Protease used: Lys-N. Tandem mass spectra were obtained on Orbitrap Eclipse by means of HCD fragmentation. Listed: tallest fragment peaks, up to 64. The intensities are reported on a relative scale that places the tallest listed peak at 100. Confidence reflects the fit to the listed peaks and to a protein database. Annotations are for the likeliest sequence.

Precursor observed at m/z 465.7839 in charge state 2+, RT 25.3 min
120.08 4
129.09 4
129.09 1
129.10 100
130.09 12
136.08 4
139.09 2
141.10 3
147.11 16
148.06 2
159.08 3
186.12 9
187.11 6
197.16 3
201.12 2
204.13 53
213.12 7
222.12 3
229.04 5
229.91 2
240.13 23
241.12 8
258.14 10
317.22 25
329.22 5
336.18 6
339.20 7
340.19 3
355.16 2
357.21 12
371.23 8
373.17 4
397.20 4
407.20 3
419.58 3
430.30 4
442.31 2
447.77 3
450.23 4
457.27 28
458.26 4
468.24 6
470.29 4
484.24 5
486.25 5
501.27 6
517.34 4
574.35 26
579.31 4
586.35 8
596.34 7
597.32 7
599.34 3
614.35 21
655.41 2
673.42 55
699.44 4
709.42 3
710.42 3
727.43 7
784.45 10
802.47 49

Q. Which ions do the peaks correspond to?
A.
- 129.10: y1-H2O
- 673.42: y7
- 204.13: y2
- 802.47: y8
- 457.27: precursor-NH3^2+
- 574.35: y6
- 317.22: y3
- 240.13: b2-H2O
- 614.35: b6
- 147.11: y1
- 357.21: b3
- 130.09: y1-NH3
- 784.45: b8
- 258.14: b2
- 186.12: y2-H2O
- 586.35: a6
- 241.12: b2-NH3
- 371.23: GSII internal
- 597.32: b6-NH3
- 596.34: b6-H2O
- 727.43: b7
- 339.20: b3-H2O
- 501.27: b5
- 187.11: y2-NH3
- 484.24: b5-NH3
- 329.22: a3
- 430.30: y4
- 397.20: b4-NH3
- 699.44: a7
- 373.17: EVGS internal
- 517.34: y5
- 709.42: b7-H2O
- 340.19: b3-NH3
- 655.41: y7-H2O
- 201.12: SI internal

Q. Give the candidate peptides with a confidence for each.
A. KEVGSIIGK - almost certain

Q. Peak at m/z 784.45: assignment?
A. At m/z 784.45: b8, corresponding to the first 8 residues (KEVGSIIG), charge 1+.

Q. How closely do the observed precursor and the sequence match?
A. That is an error of -1.4 ppm, since the calculated m/z is 465.7846.

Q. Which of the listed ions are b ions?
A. b2, b3, b5, b6, b7 and b8.